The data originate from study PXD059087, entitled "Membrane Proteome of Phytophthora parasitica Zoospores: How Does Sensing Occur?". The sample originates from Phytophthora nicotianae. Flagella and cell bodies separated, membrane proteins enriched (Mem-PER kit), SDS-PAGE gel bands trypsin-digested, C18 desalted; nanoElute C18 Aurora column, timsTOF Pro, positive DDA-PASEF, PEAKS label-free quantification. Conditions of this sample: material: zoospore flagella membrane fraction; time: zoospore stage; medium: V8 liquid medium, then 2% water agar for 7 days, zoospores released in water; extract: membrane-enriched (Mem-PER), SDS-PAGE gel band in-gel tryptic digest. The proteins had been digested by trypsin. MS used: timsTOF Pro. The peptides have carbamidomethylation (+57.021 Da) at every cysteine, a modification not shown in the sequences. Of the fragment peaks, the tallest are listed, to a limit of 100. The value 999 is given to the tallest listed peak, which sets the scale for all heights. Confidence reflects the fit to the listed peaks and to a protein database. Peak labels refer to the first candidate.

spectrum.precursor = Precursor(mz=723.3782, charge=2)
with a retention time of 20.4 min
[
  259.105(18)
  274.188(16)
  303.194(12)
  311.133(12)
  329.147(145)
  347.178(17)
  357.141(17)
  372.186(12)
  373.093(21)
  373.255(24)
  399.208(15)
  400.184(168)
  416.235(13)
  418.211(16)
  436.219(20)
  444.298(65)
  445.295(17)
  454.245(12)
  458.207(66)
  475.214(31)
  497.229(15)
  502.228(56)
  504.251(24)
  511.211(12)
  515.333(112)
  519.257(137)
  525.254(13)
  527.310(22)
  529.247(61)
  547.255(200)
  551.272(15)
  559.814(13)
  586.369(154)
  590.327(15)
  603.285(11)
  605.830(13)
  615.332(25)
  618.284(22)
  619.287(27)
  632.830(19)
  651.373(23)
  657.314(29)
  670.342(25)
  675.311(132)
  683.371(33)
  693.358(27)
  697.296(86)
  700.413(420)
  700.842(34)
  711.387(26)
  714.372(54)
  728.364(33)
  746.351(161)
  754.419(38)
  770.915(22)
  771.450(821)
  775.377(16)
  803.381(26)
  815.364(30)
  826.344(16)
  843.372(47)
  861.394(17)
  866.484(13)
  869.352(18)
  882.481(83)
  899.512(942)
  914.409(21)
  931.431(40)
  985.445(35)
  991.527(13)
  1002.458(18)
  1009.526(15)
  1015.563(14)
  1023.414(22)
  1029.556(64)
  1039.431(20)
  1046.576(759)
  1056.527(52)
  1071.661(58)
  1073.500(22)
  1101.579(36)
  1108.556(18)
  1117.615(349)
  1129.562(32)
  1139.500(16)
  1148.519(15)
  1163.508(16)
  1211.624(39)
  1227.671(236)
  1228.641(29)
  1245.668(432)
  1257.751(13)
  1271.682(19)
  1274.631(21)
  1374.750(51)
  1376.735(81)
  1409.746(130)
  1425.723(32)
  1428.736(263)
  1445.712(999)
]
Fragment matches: 274.188 = y_2; 311.133 = b_3-H2O; 329.147 = b_3; 372.186 = a_4; 373.255 = y_3; 400.184 = b_4; 418.211 = int(AFQA); 444.298 = y_4; 515.333 = y_5; 519.257 = a_5; 529.247 = b_5-H2O; 547.255 = b_5; 586.369 = y_6; 675.311 = b_6; 700.413 = y_7; 714.372 = p-H2O(2+); 746.351 = b_7; 754.419 = y_8-NH3; 771.450 = y_8; 843.372 = b_8-NH3; 882.481 = y_9-NH3; 899.512 = y_9; 914.409 = b_9-NH3; 931.431 = b_9; 985.445 = b_10-NH3; 1002.458 = b_10; 1029.556 = y_10-NH3; 1046.576 = y_10; 1073.500 = b_11; 1117.615 = y_11; 1228.641 = y_12-NH3; 1245.668 = y_12
ID: AEQAFQANAAAVVR (99%)
Precursor error: -0.3 ppm
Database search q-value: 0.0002
Neutral mass: 1444.742 Da
Cleavage: one end was not made by the enzyme